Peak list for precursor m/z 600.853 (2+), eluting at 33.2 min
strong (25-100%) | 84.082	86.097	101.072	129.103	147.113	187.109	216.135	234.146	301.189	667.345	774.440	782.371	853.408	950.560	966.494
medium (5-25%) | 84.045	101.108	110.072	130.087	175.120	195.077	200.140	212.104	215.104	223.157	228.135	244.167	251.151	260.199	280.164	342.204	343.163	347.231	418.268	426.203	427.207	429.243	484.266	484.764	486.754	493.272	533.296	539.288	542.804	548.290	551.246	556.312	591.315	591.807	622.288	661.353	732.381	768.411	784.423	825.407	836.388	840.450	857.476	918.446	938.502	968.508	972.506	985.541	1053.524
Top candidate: HLGHVQQLLR, 0.40; alternatively QIGLKNEASLK, 0.30
More than one peptide fits the precursor and some of the fragments.
Measured neutral mass: 1199.691 Da
What each peak is, assuming the first: immonium Q-NH3 at 84.045; immonium L/I at 86.097; immonium Q at 101.072; immonium H at 110.072; y1+ at 175.120; a2+ at 223.157; b2+ at 251.151; y8+ at 950.560

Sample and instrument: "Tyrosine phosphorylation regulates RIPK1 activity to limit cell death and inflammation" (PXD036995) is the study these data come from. The sample was obtained from Homo sapiens. The study asks how tyrosine phosphorylation of RIPK1 regulates TNF-induced cell death and inflammation. For the proteomics part, Flag-tagged human RIPK1 was overexpressed in HEK293T cells and immunoprecipitated to identify associated proteins, including candidate kinases, by LC-MS/MS of excised gel bands. The peptides come from proteins digested with trypsin. Mass spectrometer Orbitrap Fusion, fragmentation HCD.